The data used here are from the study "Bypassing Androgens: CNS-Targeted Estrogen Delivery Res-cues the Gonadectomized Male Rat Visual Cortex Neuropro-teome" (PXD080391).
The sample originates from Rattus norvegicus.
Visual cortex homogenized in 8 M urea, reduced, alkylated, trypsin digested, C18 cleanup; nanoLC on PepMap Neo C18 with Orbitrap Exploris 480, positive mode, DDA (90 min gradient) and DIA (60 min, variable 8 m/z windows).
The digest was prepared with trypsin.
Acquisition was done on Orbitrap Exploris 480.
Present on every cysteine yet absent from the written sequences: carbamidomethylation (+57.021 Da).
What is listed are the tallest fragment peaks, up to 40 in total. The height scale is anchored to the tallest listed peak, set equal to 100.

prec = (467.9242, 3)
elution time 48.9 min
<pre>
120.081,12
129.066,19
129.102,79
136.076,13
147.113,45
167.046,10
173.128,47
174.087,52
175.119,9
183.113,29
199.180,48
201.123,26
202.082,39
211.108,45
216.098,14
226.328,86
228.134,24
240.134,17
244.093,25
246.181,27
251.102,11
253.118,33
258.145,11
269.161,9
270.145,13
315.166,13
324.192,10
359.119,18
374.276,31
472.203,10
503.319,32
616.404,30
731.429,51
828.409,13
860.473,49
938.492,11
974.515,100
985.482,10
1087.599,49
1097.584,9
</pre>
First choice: NSLLNEDLEKVK - 99%
Modified residues: none; Monoisotopic mass: 1400.7511 Da; Mass error: -0.2 ppm; Matched intensity: 69%; Bond coverage: 10 of 11; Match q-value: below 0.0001; Protein's organism: Rattus norvegicus; Precursor neutral mass: 1400.751 Da
Assignments:
mz,ion
147.113,y1
246.181,y2
374.276,y3
503.319,y4
616.404,y5
731.429,y6
860.473,y7
974.515,y8
1087.599,y9
202.082,b2
315.166,b3
129.102,y1-18
174.087,a2
173.128,int SL-28
183.113,int SL-18
201.123,int SL
216.098,int NE-28
228.134,int LN
240.134,int EK-18
244.093,int NE
258.145,int EK
359.119,int NED
472.203,int LNED